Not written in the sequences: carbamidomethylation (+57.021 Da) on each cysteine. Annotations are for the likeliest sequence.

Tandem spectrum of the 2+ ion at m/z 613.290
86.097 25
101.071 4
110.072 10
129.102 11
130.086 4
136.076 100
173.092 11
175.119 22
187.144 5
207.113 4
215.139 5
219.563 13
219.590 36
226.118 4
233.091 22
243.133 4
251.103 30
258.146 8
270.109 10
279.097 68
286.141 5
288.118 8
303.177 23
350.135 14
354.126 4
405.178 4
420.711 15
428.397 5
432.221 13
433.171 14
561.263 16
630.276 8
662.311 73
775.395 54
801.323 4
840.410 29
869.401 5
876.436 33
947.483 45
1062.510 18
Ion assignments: 86.10 is immonium L/I, 101.07 is immonium Q, 136.08 is immonium Y, 173.09 is internal AT, 175.12 is y1, 187.14 is internal TL-CO, 215.14 is internal TL, 251.10 is a2, 270.11 is internal DAT-H2O, 279.10 is b2, 288.12 is internal DAT, 303.18 is y2, 350.14 is b3, 432.22 is y3, 433.17 is b4-H2O, 561.26 is y4, 662.31 is y5, 775.40 is y6, 876.44 is y7, 947.48 is y8, 1062.51 is y9
Sequences that fit:
1. YDATLTEEQR (confidence 0.99)
Intensity explained: 75% | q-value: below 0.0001 | Source protein: Mitochondrial transcription factor A, isoform B (TFAM, Q86BR8) | Species: Drosophila melanogaster | Stretches of unproven order: none

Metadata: Sample: Drosophila melanogaster. Sample conditions: material: flight muscle. Proteins were cut into peptides with trypsin. Instrument = Q Exactive HF; fragmentation = HCD.